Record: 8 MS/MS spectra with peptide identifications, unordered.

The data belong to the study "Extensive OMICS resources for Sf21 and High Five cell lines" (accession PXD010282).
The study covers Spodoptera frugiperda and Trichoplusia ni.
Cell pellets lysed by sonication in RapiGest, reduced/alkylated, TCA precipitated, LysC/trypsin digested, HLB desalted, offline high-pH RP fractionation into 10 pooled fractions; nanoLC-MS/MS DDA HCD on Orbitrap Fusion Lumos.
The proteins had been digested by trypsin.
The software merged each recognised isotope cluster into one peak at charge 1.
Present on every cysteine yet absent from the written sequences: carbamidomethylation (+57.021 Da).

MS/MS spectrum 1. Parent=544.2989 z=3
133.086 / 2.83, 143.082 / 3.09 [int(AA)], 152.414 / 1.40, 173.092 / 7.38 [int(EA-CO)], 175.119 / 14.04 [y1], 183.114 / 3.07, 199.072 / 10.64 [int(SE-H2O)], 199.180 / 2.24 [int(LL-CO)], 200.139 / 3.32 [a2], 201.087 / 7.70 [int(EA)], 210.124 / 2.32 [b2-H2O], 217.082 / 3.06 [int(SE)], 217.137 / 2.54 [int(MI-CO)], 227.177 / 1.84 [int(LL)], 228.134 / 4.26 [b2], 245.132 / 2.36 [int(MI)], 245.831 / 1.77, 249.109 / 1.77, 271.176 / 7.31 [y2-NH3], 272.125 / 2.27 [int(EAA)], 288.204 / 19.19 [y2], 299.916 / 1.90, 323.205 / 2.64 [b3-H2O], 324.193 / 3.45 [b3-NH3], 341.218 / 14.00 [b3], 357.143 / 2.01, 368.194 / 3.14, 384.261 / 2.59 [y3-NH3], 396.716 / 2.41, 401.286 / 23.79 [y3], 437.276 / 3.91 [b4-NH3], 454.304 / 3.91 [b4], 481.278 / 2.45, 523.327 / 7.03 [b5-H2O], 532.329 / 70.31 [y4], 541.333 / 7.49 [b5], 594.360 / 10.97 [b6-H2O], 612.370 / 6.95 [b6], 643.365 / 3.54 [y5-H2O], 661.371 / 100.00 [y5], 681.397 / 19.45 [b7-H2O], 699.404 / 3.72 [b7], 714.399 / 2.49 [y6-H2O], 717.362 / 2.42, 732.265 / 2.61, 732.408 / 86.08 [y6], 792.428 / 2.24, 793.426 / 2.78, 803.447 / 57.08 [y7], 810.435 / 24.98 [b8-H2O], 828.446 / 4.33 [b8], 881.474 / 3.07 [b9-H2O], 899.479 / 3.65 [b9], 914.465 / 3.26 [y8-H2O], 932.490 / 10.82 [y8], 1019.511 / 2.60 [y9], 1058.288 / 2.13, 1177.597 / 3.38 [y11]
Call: QVLLSASEAAEMILR (0.99)
Modified residues: none | Backbone bonds with an ion: 13 of 14 | Precursor neutral mass: 1629.875 Da

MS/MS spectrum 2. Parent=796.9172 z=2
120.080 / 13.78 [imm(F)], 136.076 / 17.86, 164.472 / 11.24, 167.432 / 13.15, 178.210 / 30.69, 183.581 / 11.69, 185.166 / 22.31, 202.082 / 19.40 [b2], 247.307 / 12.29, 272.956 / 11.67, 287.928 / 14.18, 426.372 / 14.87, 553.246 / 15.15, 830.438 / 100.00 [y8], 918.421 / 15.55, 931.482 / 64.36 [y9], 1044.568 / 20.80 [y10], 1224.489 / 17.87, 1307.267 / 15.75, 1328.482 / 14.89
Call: SNFSLLTPNSNGTIK (0.90)
Modified residues: none | Backbone bonds with an ion: 4 of 14 | Precursor neutral mass: 1591.820 Da

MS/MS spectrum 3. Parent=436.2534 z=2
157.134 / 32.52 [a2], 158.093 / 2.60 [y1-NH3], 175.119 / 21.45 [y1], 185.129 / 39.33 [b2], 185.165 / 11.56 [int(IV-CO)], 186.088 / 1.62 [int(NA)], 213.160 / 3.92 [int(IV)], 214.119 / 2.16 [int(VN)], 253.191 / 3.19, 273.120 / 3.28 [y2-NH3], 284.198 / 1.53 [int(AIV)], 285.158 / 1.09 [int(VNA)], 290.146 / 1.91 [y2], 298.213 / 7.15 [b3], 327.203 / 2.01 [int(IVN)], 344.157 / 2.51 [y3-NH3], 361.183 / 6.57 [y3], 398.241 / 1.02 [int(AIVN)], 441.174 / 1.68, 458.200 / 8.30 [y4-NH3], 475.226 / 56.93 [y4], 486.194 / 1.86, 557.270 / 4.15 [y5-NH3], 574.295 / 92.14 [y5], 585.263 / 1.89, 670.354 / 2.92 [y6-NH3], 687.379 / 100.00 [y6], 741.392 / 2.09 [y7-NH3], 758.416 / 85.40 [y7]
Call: IAIVNADR (0.99)
Modified residues: none | Backbone bonds with an ion: 7 of 7 | Precursor neutral mass: 870.492 Da

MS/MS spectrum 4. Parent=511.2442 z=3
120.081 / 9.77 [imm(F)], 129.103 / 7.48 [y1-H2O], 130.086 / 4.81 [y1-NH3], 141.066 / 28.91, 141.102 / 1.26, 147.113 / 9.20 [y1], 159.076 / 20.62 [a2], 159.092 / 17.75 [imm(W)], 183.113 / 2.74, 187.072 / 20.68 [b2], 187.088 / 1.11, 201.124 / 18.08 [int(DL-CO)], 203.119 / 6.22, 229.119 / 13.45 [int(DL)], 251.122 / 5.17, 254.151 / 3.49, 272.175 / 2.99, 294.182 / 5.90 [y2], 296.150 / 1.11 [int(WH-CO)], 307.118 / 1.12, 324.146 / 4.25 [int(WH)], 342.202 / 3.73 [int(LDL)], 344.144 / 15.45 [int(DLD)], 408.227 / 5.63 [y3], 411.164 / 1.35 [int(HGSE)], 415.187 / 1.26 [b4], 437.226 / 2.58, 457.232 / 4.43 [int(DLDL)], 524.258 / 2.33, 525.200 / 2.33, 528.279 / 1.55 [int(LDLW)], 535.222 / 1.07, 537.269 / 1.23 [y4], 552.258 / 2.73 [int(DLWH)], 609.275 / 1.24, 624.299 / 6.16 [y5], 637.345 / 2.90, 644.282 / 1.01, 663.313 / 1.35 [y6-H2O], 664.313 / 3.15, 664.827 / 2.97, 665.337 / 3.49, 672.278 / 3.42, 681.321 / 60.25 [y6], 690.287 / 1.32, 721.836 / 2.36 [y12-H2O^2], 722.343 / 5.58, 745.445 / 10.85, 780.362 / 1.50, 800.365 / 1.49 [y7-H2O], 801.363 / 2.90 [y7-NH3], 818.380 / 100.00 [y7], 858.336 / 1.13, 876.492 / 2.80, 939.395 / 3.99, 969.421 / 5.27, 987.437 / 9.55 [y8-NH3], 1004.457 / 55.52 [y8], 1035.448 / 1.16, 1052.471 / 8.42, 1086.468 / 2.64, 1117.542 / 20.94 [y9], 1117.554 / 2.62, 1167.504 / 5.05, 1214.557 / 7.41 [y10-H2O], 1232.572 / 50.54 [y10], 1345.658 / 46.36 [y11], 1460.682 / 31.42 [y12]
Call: ADLDLWHGSENFK (0.99)
Modified residues: none | Backbone bonds with an ion: 12 of 12 | Precursor neutral mass: 1530.711 Da

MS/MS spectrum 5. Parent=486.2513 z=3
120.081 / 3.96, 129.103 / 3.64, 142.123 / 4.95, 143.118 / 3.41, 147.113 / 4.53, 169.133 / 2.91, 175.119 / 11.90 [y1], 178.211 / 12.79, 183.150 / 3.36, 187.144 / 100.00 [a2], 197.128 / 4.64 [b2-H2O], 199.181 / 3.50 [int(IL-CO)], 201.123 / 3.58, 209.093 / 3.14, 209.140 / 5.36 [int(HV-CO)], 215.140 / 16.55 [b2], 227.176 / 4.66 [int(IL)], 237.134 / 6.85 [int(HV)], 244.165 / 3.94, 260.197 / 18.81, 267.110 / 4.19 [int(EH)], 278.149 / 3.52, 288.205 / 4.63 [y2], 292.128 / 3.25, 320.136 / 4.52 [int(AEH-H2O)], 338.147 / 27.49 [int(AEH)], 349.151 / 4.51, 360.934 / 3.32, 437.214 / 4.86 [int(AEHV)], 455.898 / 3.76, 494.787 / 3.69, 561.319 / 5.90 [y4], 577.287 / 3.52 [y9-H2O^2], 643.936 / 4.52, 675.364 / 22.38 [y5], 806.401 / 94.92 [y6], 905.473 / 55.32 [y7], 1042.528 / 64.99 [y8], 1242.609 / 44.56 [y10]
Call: TIAEHVMNCILR (0.99)
Modified residues: only the fixed ones | Backbone bonds with an ion: 8 of 11 | Precursor neutral mass: 1455.732 Da

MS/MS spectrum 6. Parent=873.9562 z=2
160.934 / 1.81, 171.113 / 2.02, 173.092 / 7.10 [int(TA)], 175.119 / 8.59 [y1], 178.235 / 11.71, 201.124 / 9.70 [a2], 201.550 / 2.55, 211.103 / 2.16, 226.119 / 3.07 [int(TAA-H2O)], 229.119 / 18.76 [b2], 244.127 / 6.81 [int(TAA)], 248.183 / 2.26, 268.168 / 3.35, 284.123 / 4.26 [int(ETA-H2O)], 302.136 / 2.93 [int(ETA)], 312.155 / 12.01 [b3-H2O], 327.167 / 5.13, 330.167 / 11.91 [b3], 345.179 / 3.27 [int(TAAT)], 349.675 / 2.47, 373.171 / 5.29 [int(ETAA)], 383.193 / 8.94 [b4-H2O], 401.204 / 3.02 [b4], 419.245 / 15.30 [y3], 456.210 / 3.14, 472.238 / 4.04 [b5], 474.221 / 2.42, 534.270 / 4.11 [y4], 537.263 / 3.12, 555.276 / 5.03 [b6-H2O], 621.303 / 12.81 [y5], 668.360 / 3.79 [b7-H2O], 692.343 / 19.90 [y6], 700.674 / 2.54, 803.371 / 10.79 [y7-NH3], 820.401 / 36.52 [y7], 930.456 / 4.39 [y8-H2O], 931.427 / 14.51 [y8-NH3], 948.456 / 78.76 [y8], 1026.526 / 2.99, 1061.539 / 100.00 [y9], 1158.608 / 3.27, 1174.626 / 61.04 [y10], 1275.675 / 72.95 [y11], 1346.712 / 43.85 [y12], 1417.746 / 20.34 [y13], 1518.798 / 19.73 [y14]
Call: VETAATLLQQASDMLR (0.99)
Modified residues: none | Backbone bonds with an ion: 13 of 15 | Precursor neutral mass: 1745.898 Da

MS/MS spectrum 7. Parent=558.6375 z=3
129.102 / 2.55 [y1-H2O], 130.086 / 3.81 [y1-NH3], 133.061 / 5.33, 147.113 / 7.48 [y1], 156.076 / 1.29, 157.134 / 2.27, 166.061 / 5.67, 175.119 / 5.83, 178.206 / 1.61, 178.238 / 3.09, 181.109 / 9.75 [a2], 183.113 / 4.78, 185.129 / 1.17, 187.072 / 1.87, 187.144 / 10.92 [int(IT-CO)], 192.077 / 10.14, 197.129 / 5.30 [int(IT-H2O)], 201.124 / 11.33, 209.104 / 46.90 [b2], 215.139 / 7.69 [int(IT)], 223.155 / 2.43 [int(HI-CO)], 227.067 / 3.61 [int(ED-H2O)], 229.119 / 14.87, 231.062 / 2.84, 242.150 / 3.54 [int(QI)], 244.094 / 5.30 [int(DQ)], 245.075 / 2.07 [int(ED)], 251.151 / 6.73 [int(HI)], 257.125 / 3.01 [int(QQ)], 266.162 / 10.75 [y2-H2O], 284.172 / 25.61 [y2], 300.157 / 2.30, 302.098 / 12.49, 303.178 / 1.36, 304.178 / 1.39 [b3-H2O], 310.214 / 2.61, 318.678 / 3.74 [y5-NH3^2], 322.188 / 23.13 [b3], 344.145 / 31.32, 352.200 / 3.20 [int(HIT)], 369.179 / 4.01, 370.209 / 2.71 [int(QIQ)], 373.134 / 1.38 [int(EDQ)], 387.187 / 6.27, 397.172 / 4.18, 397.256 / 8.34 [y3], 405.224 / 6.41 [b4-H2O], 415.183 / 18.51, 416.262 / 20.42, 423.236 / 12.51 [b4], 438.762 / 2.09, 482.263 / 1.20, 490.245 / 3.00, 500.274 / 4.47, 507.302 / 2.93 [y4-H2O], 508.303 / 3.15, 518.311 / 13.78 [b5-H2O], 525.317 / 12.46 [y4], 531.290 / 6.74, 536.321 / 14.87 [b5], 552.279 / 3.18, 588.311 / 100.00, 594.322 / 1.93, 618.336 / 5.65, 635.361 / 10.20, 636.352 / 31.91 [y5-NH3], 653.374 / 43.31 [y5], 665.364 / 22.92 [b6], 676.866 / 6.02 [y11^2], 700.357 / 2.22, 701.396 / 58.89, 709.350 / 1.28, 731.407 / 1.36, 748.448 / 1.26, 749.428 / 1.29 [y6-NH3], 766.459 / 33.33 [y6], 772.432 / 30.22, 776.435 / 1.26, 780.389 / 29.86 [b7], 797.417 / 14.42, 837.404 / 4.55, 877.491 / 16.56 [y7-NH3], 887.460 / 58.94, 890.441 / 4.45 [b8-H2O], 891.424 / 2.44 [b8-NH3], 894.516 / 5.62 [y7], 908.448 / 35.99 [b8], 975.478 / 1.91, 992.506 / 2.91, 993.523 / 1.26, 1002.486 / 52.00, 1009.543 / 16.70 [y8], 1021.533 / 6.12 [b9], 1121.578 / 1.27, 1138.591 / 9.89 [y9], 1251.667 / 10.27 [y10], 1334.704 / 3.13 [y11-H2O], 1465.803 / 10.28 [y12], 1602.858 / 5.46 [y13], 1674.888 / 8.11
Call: AHITLEDQIQQIHK (0.99)
Modified residues: none | Backbone bonds with an ion: 13 of 13 | Precursor neutral mass: 1672.891 Da

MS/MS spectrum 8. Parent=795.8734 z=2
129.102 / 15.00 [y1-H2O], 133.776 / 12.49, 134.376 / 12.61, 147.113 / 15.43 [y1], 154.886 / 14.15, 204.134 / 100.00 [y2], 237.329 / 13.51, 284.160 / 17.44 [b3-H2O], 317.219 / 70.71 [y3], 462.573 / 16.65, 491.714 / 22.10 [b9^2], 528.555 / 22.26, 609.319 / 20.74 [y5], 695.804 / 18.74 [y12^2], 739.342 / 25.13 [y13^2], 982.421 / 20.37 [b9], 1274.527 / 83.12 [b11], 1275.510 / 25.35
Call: ISTAHDQNDYEIGK (0.90)
Modified residues: none | Backbone bonds with an ion: 6 of 13 | Precursor neutral mass: 1589.732 Da